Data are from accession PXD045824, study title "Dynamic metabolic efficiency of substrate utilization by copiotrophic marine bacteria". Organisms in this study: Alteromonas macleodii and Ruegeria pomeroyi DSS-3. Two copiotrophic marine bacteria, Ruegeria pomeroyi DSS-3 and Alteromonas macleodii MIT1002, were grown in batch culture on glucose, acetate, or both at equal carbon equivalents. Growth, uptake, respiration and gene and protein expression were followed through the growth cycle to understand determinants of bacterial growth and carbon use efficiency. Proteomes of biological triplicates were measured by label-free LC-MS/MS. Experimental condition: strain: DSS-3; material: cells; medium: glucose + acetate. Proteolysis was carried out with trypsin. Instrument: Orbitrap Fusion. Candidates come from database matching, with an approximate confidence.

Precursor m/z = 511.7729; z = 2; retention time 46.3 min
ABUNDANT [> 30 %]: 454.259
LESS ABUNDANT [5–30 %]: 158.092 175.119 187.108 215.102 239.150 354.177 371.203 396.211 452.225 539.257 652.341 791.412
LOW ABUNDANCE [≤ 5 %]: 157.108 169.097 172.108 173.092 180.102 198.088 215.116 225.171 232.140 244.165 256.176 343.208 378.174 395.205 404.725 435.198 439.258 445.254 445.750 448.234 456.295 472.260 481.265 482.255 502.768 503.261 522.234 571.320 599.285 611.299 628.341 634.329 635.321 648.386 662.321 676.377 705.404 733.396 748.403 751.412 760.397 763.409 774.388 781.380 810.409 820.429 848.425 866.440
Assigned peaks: y1 +R = 175.119; y2 +G = 232.140; y3 +Y = 395.205; b6 = 628.341; b7 +Y = 791.412; b7++ = 396.211; b8 +G = 848.425; y1-H2O = 157.108; y1-NH3 = 158.092; y2-NH3 = 215.116; y3-NH3 = 378.174; b7-NH3 = 774.388; a7 = 763.409; a8 = 820.429; parent-H2O++ = 502.768; parent-NH3++ = 503.261
Peptide matches:
1. LDRSGVYGR, 0.75
2. LDRSVGYGR, 0.15
The order of two neighbouring residues is in doubt.
Precursor neutral mass: 1021.531 Da